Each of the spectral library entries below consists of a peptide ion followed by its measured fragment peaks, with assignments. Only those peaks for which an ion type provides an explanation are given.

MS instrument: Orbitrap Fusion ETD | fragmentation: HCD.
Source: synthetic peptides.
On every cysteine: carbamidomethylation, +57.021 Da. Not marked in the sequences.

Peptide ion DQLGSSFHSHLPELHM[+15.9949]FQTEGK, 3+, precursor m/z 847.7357
BEGIN PEAKS
110.071,65 imm(H)
129.102,160 y1-H2O
147.112,60 y1
204.134,146 y2
226.082,121 b2-H2O
227.066,134 b2-NH3
244.092,999 b2
357.174,119 b3
553.770,60 y9++
666.814,221 y11++
709.348,66 y6
766.701,68 y20+++
826.405,63 y14-H2O++
835.393,74 y14++
842.068,152 p-NH3+++
856.398,59 y7
1020.991,67 y17++
1061.011,67 y19-CH4SO++
1093.019,270 y19++
1093.506,301 y19++ 13C
1096.488,133 b10
1117.563,148 y20-CH4SO++
1149.560,167 y20++
1209.574,135 b11
1268.625,141 y11-CH4SO
1332.621,168 y11
END PEAKS
Estimated confidence: very strong, 99%

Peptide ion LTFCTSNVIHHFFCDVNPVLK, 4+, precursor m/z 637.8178
BEGIN PEAKS
120.081,999 imm(F)
129.102,184 y1-H2O
133.043,145 imm(C(cam))
147.112,248 y1
187.144,538 a2
197.128,221 b2-H2O
215.139,418 b2
260.197,292 y2
308.105,214 FC internal
456.318,376 y4
570.360,167 y5
669.427,155 y6
688.343,158 y11++
688.849,199 y11++ 13C
729.687,209 y18+++
730.019,516 y18+++ 13C
756.878,376 y12++
778.715,233 y19+++
779.046,446 y19+++ 13C
784.452,165 y7
813.419,203 y13++
919.969,147 y15++
920.471,200 y15++ 13C
944.482,265 y8
963.492,280 y16++
1014.010,540 y17++
1091.567,165 y9
1094.034,311 y18++
END PEAKS
Estimated confidence: very strong, 99%

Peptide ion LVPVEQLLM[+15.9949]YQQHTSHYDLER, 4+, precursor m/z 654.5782
BEGIN PEAKS
136.076,237 imm(Y)
169.133,637 VP-CO internal
175.119,284 y1
185.165,766 a2
197.128,422 VP internal
213.159,207 b2
326.171,195 PVE internal
357.176,123 VEQ internal
454.227,245 PVEQ internal
532.272,156 y4
567.313,321 PVEQL internal
579.274,159 y9++
601.541,832 y19++++
601.790,999 y19++++ 13C
634.794,126 y10-NH3++
680.396,162 PVEQLL internal
695.339,151 y5
698.820,160 y11-NH3++
736.348,175 y17+++
788.860,553 y12++
801.717,512 y19+++
830.378,241 y13-CH4SO++
862.375,493 y13++
886.918,200 y14-CH4SO++
918.919,319 y14++
919.422,461 y7
975.466,259 y15++
1020.476,135 y8
1104.017,217 y17++
END PEAKS
Estimated confidence: very strong, 99%

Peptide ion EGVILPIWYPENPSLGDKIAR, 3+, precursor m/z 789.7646
BEGIN PEAKS
136.076,587 imm(Y)
159.091,176 imm(W)
183.149,308 LP-CO internal
187.071,274 b2
211.144,413 LP internal
227.176,123 IL internal
286.139,562 b3
371.228,279 a4
381.213,223 b4-H2O
397.223,617 PIW internal
399.224,407 b4
487.337,192 y4
560.286,337 PIWY internal
648.849,820 y12++
730.383,530 y13++
823.418,250 y14++
879.971,230 y15++
928.490,796 y16++
956.551,419 y9
985.027,228 y17++
1070.596,146 y10
1296.693,999 y12
1459.749,229 y13
END PEAKS
Estimated confidence: very strong, 99%

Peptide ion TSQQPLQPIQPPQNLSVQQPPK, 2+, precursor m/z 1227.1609
BEGIN PEAKS
101.071,80 imm(Q)
211.144,59 PL internal
244.165,44 y2
257.125,103 QQ internal
339.202,390 QPL internal
341.218,338 y3
445.203,235 b4
467.260,60 QQPL internal
542.261,45 b5
549.338,49 PLQPI internal
597.333,54 y5
637.329,77 b6-H2O
655.338,128 b6
666.866,56 y12++
677.397,125 PLQPIQ internal
765.386,94 b7-H2O
766.370,91 b7-NH3
783.402,343 b7
835.967,75 y15++
993.531,87 b9
1005.061,56 y18++
1010.558,81 y9
1103.565,46 b10-H2O
1121.598,90 b10
1235.671,61 y11
1315.694,54 b12
1332.726,999 y12
1443.751,72 b13
1460.785,60 y13
END PEAKS
Estimated confidence: very strong, 99%